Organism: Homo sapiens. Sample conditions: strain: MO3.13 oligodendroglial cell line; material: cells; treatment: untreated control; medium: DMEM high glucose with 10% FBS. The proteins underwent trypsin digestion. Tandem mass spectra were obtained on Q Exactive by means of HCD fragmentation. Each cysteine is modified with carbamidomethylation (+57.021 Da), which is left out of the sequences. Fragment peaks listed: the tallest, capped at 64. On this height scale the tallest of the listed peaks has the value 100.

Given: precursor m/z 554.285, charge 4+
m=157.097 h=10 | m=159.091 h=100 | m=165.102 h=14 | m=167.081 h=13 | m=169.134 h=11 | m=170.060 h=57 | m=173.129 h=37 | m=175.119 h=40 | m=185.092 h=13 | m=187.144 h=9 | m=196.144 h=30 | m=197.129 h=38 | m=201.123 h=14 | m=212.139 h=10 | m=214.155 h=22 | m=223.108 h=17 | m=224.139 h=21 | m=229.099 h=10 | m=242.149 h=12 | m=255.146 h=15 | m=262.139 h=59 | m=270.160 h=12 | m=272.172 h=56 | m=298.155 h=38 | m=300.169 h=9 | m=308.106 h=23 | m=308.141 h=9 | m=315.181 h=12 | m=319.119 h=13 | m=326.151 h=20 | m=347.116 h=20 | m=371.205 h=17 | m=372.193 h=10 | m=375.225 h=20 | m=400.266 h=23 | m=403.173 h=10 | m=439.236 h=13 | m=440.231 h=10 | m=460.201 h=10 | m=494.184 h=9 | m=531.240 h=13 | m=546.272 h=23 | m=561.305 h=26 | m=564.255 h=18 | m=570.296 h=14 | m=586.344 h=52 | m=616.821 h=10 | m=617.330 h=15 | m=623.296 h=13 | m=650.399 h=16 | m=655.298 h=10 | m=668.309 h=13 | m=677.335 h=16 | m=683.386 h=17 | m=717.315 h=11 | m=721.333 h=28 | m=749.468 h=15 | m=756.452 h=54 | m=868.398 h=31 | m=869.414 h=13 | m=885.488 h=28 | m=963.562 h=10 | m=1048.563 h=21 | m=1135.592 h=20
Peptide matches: {"WKPPMIDNPSYQGIWKPR as its M+1 isotope": "85%"}
Mods: none
Chemical formula: C104H153N27O25S
Intensity explained: 33%
Observed mass: 2213.111 Da (M+1 peak)
Annotated peaks: 159.091 -> immonium W, 175.119 -> y1, 255.146 -> b4++, 272.172 -> y2, 298.155 -> b2-NH3, 315.181 -> b2, 326.151 -> internal PPM, 400.266 -> y3, 439.236 -> internal PPMI, 586.344 -> y4, 623.296 -> b5-NH3, 668.309 -> internal PPMIDN, 756.452 -> y6
Apparently also in the isolation window: QLFCWIDK, 2+, precursor 555.28. Ions: 242.149 -> b2, 262.139 -> y2, 375.225 -> y3, 561.305 -> y4, 721.333 -> y5, 868.398 -> y6